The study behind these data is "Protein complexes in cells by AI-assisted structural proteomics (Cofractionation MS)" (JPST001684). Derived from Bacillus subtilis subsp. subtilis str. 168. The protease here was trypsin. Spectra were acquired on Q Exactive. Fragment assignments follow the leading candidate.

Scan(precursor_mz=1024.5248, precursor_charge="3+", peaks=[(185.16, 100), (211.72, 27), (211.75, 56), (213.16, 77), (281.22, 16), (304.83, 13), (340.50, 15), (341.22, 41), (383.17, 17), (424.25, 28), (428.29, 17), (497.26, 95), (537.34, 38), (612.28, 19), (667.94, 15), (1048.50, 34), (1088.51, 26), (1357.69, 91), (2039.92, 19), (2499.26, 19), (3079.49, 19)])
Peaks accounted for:
ion	m/z
a2	185.16
b2	213.16
b4	341.22
y4	497.26
b6-H2O	537.34
y5	612.28
y9	1048.50
y20++	1088.51
y12	1357.69
Plausible peptides:
#1 VLAGLTLLDTEQGNTGMPIVAEHVDGHQR (0.90)
Modifications: none
Elemental formula: C131H215N39O44S
Monoisotopic mass: 3070.5506 Da
Mass error: +0.6 ppm
Explained intensity: 67%
Bonds covered: 7 of 28
Order not shown by the fragments: V1-L2, A3-G4, L5-D9, T10-M17, P18-V20, A21-V24, G26-R29